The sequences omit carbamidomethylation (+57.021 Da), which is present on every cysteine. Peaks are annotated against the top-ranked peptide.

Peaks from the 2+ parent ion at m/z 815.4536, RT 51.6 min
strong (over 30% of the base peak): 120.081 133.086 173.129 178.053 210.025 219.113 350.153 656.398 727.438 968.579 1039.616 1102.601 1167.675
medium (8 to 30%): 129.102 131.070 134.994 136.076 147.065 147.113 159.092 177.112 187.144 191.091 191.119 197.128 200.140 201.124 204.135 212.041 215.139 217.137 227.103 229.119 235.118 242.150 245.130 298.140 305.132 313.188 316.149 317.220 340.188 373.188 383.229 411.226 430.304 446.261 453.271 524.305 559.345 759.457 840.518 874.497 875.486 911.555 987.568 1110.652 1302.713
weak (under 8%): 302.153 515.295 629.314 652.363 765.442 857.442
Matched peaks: 147.113 is y1; 204.135 is y2; 317.220 is y3; 430.304 is y4; 559.345 is y5; 656.398 is y6; 727.438 is y7; 840.518 is y8; 911.555 is y9; 968.579 is y10; 1039.616 is y11; 1110.652 is y12; 1167.675 is y13; 219.113 is b2; 350.153 is b3; 129.102 is y1-H2O; 191.119 is a2; 217.137 is internal-ML-CO; 227.103 is internal-PE; 242.150 is internal-LGA; 245.130 is internal-ML; 298.140 is internal-APE; 302.153 is internal-MLG; 313.188 is internal-LGAA; 340.188 is internal-PEI; 373.188 is internal-AMLG; 411.226 is internal-IAPE; 453.271 is internal-PEIL; 120.081 is immonium F
Peptide call: FAMLGAAGAIAPEILGK
Assignment confidence: almost certain, 99%
Modified residues: none; Calculated mass: 1628.8960 Da; Intensity explained: 51%

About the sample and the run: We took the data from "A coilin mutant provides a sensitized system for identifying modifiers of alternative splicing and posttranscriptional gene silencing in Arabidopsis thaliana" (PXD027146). Taxon: Arabidopsis thaliana. Immunoprecipitation-mass spectrometry was used to find proteins that interact with coilin in Arabidopsis. Transgenic seedlings expressing epitope-tagged coilin (coilin-FLAG, FLAG-coilin or coilin-mRed) were used as bait, with anti-FLAG or RFP-trap pull-downs. 2-week-old seedlings ground in liquid nitrogen, extracted in SPII+ buffer, anti-FLAG M2 or RFP-trap magnetic bead IP; digested peptides run on an Ultimate 3000 nanoLC with a 90 min gradient on a Q Exactive; Proteome Discoverer search against Araport11. Conditions of this sample: strain: Col-0; material: seedlings; time: 2 weeks old. Proteins were digested with trypsin. Acquisition details: instrument Q Exactive, fragmentation HCD.